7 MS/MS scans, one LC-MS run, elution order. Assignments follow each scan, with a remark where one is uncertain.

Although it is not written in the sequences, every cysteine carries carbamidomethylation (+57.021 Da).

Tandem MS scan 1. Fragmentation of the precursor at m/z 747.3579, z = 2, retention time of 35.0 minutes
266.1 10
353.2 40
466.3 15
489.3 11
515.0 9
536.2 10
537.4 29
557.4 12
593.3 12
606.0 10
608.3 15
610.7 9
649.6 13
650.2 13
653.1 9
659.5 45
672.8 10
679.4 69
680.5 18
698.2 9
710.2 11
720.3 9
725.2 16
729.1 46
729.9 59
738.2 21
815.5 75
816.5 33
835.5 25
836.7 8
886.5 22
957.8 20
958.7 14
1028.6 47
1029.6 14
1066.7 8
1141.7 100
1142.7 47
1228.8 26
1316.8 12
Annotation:
266.1: y2
353.2: y3
466.3: y4
537.4: y5
608.3: y6
679.4: y7
835.5: y9
489.3: b4
659.5: b6
815.5: b8
886.5: b9
1028.6: b11
515.0: b11++
1141.7: b12
1228.8: b13
680.5: y7 isotope
816.5: b8 isotope
836.7: y9 isotope
1029.6: b11 isotope
1142.7: b12 isotope
Ranking: {"KAECAVGVAAAISSC": "confident, 99%"}

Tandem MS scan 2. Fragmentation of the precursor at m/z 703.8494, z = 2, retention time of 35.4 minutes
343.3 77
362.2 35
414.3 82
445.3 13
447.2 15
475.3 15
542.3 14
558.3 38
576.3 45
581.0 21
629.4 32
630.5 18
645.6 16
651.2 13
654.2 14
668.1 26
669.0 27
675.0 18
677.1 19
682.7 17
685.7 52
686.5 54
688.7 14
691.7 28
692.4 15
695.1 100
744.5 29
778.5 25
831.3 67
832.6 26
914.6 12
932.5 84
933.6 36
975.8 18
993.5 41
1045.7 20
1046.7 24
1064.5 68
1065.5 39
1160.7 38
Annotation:
343.3: y3
414.3: y4
542.3: y5
629.4: y6
744.5: y7
831.3: y8
932.5: y9
1045.7: y10
1160.7: y11
581.0: y11++
362.2: b3
475.3: b4
576.3: b5
778.5: b7
993.5: b9
1064.5: b10
914.6: y9-H2O
558.3: b5-H2O
695.1: p-H2O++
933.6: y9 isotope
1065.5: b10 isotope
Ranking: {"VFDLTSDSQAPAR": "confident, 99%"}

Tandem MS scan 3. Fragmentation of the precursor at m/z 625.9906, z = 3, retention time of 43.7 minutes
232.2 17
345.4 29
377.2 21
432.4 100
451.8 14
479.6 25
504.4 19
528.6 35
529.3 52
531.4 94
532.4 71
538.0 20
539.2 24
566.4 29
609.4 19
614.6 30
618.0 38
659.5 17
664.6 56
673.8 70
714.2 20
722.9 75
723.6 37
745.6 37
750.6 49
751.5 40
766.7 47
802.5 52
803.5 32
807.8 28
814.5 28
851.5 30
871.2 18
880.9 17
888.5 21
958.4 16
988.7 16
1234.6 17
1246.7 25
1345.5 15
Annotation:
531.4: y5
814.5: b7
529.3: b10++
1345.5: b14
673.8: b14++
745.6: b16++
851.5: b18++
Ranking: {"KRLQ[Deamidated]Q[Deamidated]SAGGEGSGSGSLVR": "tentative, 45%"}

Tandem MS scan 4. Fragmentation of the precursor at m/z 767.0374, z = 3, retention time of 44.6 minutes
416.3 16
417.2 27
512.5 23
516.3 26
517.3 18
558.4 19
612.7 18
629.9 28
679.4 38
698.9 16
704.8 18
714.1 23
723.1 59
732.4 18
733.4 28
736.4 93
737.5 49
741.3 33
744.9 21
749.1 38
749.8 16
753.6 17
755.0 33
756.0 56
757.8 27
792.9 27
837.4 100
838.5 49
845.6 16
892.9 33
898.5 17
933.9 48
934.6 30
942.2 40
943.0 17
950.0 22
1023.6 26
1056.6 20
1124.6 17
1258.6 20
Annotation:
417.2: y3
516.3: y4
679.4: y5
736.4: y6
837.4: y7
1023.6: y8
512.5: y8++
1124.6: y9
612.7: y10++
416.3: b4
558.4: b6
942.2: b18++
1258.6: b13-H2O
629.9: b13-H2O++
723.1: b14-H2O++
737.5: y6 isotope
838.5: y7 isotope
Ranking: {"TSNIAANTESSVTWTGYVQNR": "confident, 99%"}

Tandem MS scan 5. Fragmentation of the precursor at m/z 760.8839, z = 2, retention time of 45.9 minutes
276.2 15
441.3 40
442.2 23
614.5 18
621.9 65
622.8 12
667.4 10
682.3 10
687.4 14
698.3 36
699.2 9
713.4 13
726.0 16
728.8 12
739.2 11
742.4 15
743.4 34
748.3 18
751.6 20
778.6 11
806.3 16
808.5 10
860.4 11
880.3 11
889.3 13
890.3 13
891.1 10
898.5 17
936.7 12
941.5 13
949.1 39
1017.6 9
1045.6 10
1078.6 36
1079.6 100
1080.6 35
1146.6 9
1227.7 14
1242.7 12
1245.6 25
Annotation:
276.2: y2
808.5: y7
713.4: b7
860.4: b8
1045.6: b10
1146.6: b11
1245.6: b12
1227.7: b12-H2O
Ranking: {"LGLTEAQFNATVQE": "fairly confident, 90%"}

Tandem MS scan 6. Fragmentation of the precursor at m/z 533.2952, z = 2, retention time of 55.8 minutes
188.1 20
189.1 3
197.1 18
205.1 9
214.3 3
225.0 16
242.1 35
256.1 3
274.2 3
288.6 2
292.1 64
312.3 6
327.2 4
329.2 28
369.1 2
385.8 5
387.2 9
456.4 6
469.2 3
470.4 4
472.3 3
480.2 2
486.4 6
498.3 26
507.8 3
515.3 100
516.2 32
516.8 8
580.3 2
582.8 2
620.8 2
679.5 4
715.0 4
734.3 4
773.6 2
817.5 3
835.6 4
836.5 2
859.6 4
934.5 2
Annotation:
387.2: y4
486.4: y5
580.3: b5
679.5: b6
835.6: b8
934.5: b9
312.3: y3-H2O
369.1: y4-H2O
817.5: b8-H2O
836.5: b8 isotope
Ranking: {"TTEFTVGVVI": "fairly confident, 90%"}

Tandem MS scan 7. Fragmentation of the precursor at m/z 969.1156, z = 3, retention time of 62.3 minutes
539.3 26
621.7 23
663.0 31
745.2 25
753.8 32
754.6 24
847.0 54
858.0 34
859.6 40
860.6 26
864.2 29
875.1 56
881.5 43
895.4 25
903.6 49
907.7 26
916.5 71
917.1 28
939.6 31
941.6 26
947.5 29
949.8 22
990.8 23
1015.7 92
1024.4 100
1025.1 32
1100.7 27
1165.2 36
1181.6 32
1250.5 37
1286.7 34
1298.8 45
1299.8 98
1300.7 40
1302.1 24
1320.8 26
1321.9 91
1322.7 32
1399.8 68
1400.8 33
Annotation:
859.6: y9
1100.7: y11
1399.8: y13
753.8: b13++
847.0: b14++
903.6: b15++
1024.4: b17++
1165.2: b20++
1250.5: b22++
745.2: b13-H2O++ or b13-NH3++
860.6: y9 isotope
1400.8: y13 isotope
Ranking: {"CHNFVFSNDGQTVWLQLGPQGIAAMD": "leaning, 75%"}

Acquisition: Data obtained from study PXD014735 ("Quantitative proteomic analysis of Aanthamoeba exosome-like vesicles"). Derived from Acanthamoeba castellanii. EVs isolated from cell-free PYG culture medium by centrifugation and exosome isolation reagent; 10 µg protein reduced, alkylated, trypsin digested in solution, desalted; nanoLC-LTQ-Orbitrap, CID, label-free. Peptides were generated by digestion with trypsin. Tandem mass spectra were obtained on LTQ Orbitrap by means of CID fragmentation. Fragment m/z values are accurate only to about 0.5.